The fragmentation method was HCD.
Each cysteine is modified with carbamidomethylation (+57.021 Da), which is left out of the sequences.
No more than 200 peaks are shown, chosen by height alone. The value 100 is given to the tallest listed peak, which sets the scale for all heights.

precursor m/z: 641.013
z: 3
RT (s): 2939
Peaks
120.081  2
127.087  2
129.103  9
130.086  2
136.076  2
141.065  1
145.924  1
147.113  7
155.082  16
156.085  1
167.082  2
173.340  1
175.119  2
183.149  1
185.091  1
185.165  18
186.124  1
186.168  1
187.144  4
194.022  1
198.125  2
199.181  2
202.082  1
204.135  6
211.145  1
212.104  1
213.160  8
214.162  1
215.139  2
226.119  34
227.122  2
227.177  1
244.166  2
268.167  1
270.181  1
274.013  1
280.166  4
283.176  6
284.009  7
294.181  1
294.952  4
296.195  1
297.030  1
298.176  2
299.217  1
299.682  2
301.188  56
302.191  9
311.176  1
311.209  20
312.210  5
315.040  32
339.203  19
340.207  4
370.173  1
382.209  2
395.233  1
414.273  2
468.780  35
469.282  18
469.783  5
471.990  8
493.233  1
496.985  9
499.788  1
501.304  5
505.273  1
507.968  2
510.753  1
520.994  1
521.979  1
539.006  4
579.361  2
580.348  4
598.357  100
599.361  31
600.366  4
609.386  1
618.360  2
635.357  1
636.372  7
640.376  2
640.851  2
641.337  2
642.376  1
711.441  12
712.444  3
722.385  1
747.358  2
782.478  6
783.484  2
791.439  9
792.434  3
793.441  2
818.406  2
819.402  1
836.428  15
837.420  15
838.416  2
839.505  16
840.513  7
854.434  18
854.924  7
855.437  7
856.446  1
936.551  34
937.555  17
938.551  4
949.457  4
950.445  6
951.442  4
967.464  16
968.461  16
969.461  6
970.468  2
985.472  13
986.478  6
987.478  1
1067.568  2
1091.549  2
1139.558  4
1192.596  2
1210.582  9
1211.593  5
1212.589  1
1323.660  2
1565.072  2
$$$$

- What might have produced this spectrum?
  {"LGPNTGLSGGMPGALPSLPGK": "firm, 99%"}

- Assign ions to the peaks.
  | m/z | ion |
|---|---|
| 598.36 | y6 |
| 301.19 | y3 |
| 468.78 | y10^2 |
| 226.12 | internal PGA |
| 936.55 | y10 |
| 599.36 | y6 M+1 |
| 339.20 | internal PGAL |
| 854.43 | b10 |
| 469.28 | y10^2 M+1 |
| 937.56 | y10 M+1 |
| 839.51 | y9 |
| 155.08 | internal GP |
| 967.46 | b11-18 |
| 968.46 | b11-18 M+1 |
| 836.43 | b10-18 |
| 985.47 | b11 |
| 711.44 | y7 |
| 302.19 | y3 M+1 |
| 1210.58 | b14 |
| 129.10 | y1-18 |
| 855.44 | b10 M+1 |
| 147.11 | y1 |
| 840.51 | y9 M+1 |
| 782.48 | y8 |
| 969.46 | b11-18 M+2 |
| 204.14 | y2 |
| 283.18 | y3-18 |
| 986.48 | b11 M+1 |
| 501.30 | y5 |
| 469.78 | y10^2 M+2 |
| 1211.59 | b14 M+1 |
| 340.21 | internal PGAL M+1 |
| 938.55 | y10 M+2 |
| 600.37 | y6 M+2 |
| 1139.56 | b13 |
| 580.35 | y6-18 |
| 280.17 | internal LPS-18 |
| 712.44 | y7 M+1 |
| 970.47 | b11-18 M+3 |
| 227.12 | internal PGA M+1 |
| 130.09 | y1-17 |
| 414.27 | y4 |
| 298.18 | internal LPS |
| 127.09 | internal GP-28 |
| 299.68 | y6^2 |
| 382.21 | b4 |
| 167.08 | internal PS-18 |
| 783.48 | y8 M+1 |
| 635.36 | b7-18 |
| 1212.59 | b14 M+2 |
| 987.48 | b11 M+2 |
| 722.39 | b8-18 |
| 856.45 | b10 M+2 |
| 186.12 | y2-18 |
| 202.08 | internal SGG |
| 211.15 | internal LP |
| 268.17 | b3 |
| 370.17 | internal GPNT |
| 156.09 | internal GP M+1 |
| 183.15 | internal LP-28 |
| 212.10 | internal PN |
| 185.09 | internal PS |

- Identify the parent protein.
  Mitochondrial import receptor subunit TOM22 homolog (TOMM22, Q9NS69), residues 121 to 141.